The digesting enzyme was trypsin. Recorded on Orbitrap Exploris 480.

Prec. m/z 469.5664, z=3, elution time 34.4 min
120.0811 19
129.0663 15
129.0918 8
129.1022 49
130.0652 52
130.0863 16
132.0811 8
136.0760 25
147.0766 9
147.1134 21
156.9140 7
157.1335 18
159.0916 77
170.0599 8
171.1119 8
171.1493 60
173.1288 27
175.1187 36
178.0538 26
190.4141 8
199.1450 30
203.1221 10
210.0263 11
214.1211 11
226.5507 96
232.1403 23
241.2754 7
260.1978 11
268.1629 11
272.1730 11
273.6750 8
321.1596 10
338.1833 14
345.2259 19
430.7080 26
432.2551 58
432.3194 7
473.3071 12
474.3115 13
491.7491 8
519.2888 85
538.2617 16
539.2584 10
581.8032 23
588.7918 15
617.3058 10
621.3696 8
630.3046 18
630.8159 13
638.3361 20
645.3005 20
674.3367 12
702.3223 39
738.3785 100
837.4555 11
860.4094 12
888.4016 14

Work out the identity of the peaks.
159.0916 immonium W, 175.1187 y1, 203.1221 a2, 232.1403 y2, 345.2259 y3, 432.2551 y4, 519.2888 y5, 588.7918 y10++, 617.3058 a5, 645.3005 b5, 702.3223 b6, 860.4094 a7, 888.4016 b7

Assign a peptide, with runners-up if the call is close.
MVREEGWSSLGR (firm, 99%)

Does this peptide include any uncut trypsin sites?
1, C-terminal to R3.

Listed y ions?
y1, y2, y3, y4, y5 and y10.

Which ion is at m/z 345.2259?
The peak at m/z 345.2259 is y3: the last 3 residues (LGR), charge 1+.

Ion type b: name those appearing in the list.
b5, b6 and b7.